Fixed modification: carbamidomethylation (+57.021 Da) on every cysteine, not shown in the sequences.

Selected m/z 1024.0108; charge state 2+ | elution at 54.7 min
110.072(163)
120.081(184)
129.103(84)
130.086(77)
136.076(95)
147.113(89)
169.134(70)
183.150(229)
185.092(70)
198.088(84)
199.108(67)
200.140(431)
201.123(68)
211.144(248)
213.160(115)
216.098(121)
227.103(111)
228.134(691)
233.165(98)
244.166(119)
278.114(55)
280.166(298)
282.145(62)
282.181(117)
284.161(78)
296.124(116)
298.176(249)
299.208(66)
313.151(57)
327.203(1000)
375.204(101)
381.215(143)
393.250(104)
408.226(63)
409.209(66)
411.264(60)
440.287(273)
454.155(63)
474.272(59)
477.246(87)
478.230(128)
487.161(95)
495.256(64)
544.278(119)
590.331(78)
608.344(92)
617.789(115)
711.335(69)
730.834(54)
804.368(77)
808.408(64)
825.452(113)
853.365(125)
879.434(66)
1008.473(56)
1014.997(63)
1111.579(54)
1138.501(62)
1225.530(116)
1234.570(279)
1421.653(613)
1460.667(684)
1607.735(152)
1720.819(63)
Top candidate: NIVLFPEPEESFSRPQSA (90%)
Modified residues: none
Formula: C92H139N23O30
Monoisotopic mass: 2046.0058 Da
Mass error: +0.6 ppm
Explained intensity: 49%
From protein: cAMP-dependent protein kinase regulatory subunit (BCY1, P07278)
Neutral mass: 2046.007 Da
Cleavage: one end was not made by the enzyme
Annotated peaks:
120.081,imm(F)
198.088,int. QS-H2O
199.108,int. PE-CO
200.140,a2
213.160,int. IV
216.098,int. QS
227.103,int. PE
228.134,b2
299.208,a3
313.151,int. PQS
327.203,b3
440.287,b4
617.789,y11²⁺
730.834,y13²⁺
804.368,y14²⁺
879.434,y8
1008.473,y9
1014.997,parent-H2O²⁺
1234.570,y11
1460.667,y13
1607.735,y14
1720.819,y15

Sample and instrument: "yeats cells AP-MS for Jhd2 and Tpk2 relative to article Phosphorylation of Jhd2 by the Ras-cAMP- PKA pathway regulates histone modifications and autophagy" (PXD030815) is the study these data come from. Taxon: Saccharomyces cerevisiae. Experimental condition: material: affinity-purified protein complexes from cell lysate; medium: YPD rich medium; time: grown to OD600 1.0; extract: anti-FLAG or IgG bead affinity purification, on-bead trypsin digest. Digested with trypsin. Acquisition: HCD on Q Exactive HF.